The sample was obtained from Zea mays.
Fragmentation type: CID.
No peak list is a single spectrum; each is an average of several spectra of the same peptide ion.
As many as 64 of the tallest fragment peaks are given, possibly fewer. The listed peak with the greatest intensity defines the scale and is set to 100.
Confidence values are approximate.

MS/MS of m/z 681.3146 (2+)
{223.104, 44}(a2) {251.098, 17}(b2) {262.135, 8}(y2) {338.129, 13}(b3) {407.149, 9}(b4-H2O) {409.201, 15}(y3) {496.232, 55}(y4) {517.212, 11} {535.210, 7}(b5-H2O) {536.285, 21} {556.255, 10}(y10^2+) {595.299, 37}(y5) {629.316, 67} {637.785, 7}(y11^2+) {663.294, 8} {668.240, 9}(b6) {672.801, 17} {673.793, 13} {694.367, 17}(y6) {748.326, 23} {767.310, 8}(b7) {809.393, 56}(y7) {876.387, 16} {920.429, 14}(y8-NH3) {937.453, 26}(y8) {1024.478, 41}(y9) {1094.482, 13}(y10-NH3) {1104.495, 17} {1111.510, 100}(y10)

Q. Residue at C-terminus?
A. That is lysine (K).

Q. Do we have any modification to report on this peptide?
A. None.

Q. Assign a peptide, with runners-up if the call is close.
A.
  SYSSQDVVSFDK: high, 99%

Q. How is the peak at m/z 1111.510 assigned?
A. The ion at m/z 1111.510 is y10, corresponding to the last 10 residues (SSQDVVSFDK), charge 1+.

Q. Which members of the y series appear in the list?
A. y2, y3, y4, y5, y6, y7, y8, y9, y10 and y11.

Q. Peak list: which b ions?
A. b2, b3, b6 and b7.